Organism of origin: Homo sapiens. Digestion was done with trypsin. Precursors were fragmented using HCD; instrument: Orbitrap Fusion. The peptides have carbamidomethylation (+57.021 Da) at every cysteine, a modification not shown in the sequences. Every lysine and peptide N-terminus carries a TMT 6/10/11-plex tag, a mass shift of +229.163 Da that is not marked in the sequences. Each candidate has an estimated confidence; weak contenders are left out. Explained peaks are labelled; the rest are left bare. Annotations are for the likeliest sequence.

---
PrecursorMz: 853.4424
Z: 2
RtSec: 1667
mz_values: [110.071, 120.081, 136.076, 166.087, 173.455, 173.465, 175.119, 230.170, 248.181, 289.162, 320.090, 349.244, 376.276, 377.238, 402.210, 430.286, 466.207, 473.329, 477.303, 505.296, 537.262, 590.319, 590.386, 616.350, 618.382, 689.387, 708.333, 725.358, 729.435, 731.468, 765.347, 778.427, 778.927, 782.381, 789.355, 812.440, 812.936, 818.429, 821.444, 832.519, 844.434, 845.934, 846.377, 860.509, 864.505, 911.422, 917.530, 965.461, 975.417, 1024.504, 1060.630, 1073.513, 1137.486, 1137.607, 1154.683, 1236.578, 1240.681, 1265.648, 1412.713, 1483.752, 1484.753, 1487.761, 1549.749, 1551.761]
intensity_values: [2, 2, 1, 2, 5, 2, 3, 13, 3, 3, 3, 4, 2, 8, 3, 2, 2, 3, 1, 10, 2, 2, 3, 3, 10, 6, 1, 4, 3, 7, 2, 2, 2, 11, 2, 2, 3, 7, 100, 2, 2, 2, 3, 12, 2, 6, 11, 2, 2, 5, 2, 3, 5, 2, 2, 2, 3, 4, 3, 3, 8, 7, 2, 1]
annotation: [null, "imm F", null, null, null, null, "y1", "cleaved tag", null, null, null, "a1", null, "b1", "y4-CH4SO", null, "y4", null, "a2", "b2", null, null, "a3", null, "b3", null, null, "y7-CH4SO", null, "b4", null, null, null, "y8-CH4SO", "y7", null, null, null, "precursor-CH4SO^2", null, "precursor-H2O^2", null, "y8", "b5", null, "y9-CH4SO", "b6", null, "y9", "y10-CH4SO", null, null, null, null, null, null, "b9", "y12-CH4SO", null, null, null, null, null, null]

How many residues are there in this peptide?
13 amino acid residues.

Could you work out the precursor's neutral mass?
It comes to 1704.870 Da, via (m/z − 1.00728) × 2.

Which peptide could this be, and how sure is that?
FQLLEGPPESM(+15.99)GR [confident]

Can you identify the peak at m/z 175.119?
m/z 175.119 is labelled y1, which refers to the last residue (R), charge 1+.

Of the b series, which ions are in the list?
b1, b2, b3, b4, b5, b6 and b9.